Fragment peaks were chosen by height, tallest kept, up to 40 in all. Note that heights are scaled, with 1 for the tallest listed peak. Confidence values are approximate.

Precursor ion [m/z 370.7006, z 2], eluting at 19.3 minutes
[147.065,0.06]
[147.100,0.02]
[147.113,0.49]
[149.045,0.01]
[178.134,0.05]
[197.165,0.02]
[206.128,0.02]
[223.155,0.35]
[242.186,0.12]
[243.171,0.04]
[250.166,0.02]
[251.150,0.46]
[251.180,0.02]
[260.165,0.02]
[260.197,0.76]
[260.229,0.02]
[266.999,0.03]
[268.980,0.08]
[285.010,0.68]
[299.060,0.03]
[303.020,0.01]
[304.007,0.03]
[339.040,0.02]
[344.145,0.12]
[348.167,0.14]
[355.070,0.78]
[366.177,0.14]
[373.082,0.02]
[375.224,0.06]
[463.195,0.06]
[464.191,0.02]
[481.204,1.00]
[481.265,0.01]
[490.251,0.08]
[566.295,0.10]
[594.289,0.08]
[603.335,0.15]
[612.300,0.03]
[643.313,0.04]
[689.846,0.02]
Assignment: [Gln->pyro-Glu]-QGPSQLK
Assignment confidence: possible
Ion assignments:
[147.065,0.06] "?"
[147.100,0.02] "?"
[147.113,0.49] "y1"
[149.045,0.01] "?"
[178.134,0.05] "?"
[197.165,0.02] "?"
[206.128,0.02] "?"
[223.155,0.35] "?"
[242.186,0.12] "y2-18"
[243.171,0.04] "y2-17"
[250.166,0.02] "?"
[251.150,0.46] "?"
[251.180,0.02] "?"
[260.165,0.02] "?"
[260.197,0.76] "y2"
[260.229,0.02] "?"
[266.999,0.03] "?"
[268.980,0.08] "?"
[285.010,0.68] "?"
[299.060,0.03] "?"
[303.020,0.01] "?"
[304.007,0.03] "?"
[339.040,0.02] "?"
[344.145,0.12] "?"
[348.167,0.14] "?"
[355.070,0.78] "?"
[366.177,0.14] "?"
[373.082,0.02] "?"
[375.224,0.06] "?"
[463.195,0.06] "b5-18"
[464.191,0.02] "?"
[481.204,1.00] "b5"
[481.265,0.01] "?"
[490.251,0.08] "?"
[566.295,0.10] "a6"
[594.289,0.08] "b6"
[603.335,0.15] "?"
[612.300,0.03] "?"
[643.313,0.04] "?"
[689.846,0.02] "?"

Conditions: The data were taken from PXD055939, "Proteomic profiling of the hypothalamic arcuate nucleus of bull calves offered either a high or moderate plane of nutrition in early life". Sampled organism(s): Bos taurus. Conditions of this sample: material: hypothalamic arcuate nucleus. The peptides result from digestion with trypsin. The instrument was Q Exactive HF, and the fragmentation method was HCD.